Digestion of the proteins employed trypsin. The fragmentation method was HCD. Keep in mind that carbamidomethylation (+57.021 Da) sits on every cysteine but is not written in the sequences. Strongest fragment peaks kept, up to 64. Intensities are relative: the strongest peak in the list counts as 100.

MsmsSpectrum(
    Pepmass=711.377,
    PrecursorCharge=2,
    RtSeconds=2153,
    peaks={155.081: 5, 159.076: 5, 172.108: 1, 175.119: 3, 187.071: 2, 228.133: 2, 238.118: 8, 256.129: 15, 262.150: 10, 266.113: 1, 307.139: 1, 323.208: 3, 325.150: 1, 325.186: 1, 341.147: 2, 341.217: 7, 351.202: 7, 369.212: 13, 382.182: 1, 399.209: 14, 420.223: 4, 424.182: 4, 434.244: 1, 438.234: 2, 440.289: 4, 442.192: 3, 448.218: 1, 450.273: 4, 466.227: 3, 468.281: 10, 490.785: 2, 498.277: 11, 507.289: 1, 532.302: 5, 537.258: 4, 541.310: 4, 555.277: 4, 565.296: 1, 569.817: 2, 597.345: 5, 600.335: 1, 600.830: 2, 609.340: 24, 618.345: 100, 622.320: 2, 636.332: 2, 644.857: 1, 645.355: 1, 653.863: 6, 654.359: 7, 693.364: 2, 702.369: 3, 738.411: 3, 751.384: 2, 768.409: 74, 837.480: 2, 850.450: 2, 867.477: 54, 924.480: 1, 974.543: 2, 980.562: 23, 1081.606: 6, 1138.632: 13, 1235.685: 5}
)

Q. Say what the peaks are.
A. y1 +R 175.119; y2 +S 262.150; y3 +H 399.209; y4 +V 498.277; y5 +V 597.345; y7 +GN 768.409; y8 +V 867.477; y8++ 434.244; y9 +L 980.562; y9++ 490.785; y10 +T 1081.606; y10++ 541.310; y11 +G 1138.632; y11++ 569.817; y12 +P 1235.685; y12++ 618.345; y13++ +A 653.863; b2 +DA 187.071; b4 +PG 341.147; b5 +T 442.192; b6 +L 555.277; b10 924.480; y3-NH3 382.182; y7-NH3 751.384; y8-NH3 850.450; y10-H2O++ 532.302; y12-H2O++ 609.340; y13-H2O++ 644.857; y13-NH3++ 645.355; b3-H2O 266.113; b5-H2O 424.182; b7-H2O 636.332; a2 159.076; a3 256.129; p-H2O++ 702.369; int(PG) 155.081; int(PGTL) 369.212; int(PGTLV) 468.281; y13++ 13C 654.359

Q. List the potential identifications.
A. DAPGTLVGNVVHSR
How sure: high
Lower-ranked matches: none close

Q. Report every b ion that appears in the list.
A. b2, b4, b5, b6 and b10.

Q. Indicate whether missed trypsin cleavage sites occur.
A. The peptide contains none.

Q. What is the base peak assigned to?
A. The peak at m/z 618.345 is y12++: the last 12 residues (PGTLVGNVVHSR), charge 2+.